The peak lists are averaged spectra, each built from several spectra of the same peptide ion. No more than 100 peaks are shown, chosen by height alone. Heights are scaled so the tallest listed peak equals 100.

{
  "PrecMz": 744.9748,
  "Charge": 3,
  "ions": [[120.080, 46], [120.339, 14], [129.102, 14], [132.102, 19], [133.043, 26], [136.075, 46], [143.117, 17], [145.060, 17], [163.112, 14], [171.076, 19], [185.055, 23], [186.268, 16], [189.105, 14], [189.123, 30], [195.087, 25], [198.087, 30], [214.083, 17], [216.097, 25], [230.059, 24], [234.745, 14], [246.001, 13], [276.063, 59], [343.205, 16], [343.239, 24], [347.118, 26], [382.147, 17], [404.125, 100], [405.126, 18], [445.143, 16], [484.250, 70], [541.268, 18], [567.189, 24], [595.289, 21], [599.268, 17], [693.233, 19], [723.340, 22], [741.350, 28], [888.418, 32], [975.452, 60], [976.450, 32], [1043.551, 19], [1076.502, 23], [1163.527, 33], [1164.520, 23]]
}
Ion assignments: 132.102 y1 +L; 189.123 y2 +G; 484.250 y5 +HGT; 741.350 y7 +EQ; 888.418 y8 +F; 975.452 y9 +S; 1076.502 y10 +T; 1163.527 y11 +S; 276.063 b2 +C(+57.02)D; 404.125 b3 +Q; 567.189 b4 +Y; 595.289 y6-NH3; 723.340 y7-H2O; 693.233 b6-H2O; 133.043 a1; 145.060 GS internal; 195.087 HG internal; 198.087 SQ-H2O internal; 216.097 SQ internal; 120.080 imm(F); 136.075 imm(Y); 405.126 b3 iso1; 976.450 y9 iso1; 1164.520 y11 iso1
Best candidate: C(+57.02)DQYGSGSSQSTSFEQHGTGL
Estimated confidence: 99%
Elemental formula: C90H133N27O38S
Theoretical neutral mass: 2231.9026 Da
From protein: Filaggrin-2 (FLG2, Q5D862)
Organism: Homo sapiens
Stretches of unproven order: C1-D2, G5-Q10, E15-Q16, H17-T19

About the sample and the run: Sample: Homo sapiens. For these spectra the fragmentation method was HCD.